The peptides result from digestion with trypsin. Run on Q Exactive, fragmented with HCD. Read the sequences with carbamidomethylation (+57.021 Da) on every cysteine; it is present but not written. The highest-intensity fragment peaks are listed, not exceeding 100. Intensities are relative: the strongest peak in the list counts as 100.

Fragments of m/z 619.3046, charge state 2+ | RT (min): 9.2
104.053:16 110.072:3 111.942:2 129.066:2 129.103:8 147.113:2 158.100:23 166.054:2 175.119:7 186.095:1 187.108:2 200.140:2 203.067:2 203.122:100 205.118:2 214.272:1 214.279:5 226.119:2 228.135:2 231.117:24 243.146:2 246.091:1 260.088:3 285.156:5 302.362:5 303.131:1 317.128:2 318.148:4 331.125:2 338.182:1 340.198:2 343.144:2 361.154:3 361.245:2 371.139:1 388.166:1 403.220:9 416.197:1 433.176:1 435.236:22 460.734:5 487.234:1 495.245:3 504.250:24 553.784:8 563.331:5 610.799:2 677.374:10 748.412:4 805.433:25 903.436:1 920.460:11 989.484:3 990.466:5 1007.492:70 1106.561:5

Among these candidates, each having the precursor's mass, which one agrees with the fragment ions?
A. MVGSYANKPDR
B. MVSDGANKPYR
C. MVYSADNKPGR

Candidate B.

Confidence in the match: 99%
Ions assigned:
104.053: Imm-M
129.066: int GA
175.119: y1
187.108: int VS
203.067: int SD
203.122: a2
231.117: b2
243.146: int NK
260.088: int SDG
318.148: b3
331.125: int SDGA
338.182: y2
340.198: int NKP
403.220: y7²⁺
433.176: b4
435.236: y3
460.734: y8²⁺
495.245: y9-H2O²⁺
504.250: y9²⁺
553.784: y10²⁺
563.331: y4
677.374: y5
748.412: y6
805.433: y7
903.436: y8-NH3
920.460: y8
989.484: y9-H2O
990.466: y9-NH3
1007.492: y9
1106.561: y10